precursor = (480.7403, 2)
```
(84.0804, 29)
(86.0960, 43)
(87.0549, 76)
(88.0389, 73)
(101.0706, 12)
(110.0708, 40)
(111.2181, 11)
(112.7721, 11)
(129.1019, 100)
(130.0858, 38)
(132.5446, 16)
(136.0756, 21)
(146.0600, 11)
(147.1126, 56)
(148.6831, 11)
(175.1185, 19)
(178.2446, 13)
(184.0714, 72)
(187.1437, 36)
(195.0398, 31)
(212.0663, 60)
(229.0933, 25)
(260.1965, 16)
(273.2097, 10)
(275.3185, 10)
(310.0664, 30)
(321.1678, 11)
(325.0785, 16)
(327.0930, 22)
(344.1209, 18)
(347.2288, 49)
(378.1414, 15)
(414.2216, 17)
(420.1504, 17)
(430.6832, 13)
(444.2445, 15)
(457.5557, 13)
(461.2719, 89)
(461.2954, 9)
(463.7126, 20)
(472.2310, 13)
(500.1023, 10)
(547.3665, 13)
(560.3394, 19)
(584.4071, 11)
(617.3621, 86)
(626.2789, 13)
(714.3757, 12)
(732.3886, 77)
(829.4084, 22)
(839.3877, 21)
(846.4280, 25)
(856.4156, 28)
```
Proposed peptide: NNDGVNSLK
Chance of being right: 99%
Other contenders: none
Mods: none
Molecular formula: C38H65N13O16
Calculated monoisotopic mass: 959.4672 Da
Intensity explained: 62%
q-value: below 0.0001
Protein's organism: Prevotella intermedia
Measured neutral mass: 959.466 Da
Residues the ladder does not order: none
Peak labels: 147.1126 is y1, 260.1965 is y2, 347.2288 is y3, 461.2719 is y4, 560.3394 is y5, 617.3621 is y6, 732.3886 is y7, 846.4280 is y8, 229.0933 is b2, 344.1209 is b3, 129.1019 is y1-H2O, 130.0858 is y1-NH3, 444.2445 is y4-NH3, 714.3757 is y7-H2O, 829.4084 is y8-NH3, 212.0663 is b2-NH3, 327.0930 is b3-NH3, 87.0549 is a1, 472.2310 is precursor-NH3 2+, 84.0804 is imm. K-NH3, 86.0960 is imm. L/I, 88.0389 is imm. D

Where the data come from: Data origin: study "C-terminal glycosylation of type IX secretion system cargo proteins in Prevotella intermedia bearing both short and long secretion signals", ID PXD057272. Biological source: Prevotella intermedia ATCC 25611 = DSM 20706. The sample: strain: ATCC 25611; medium: brain-heart infusion and tryptic soy broth with hemin, vitamin K and cysteine; time: 24 h growth. Digestion enzyme: trypsin. These spectra were measured on Orbitrap Fusion Lumos.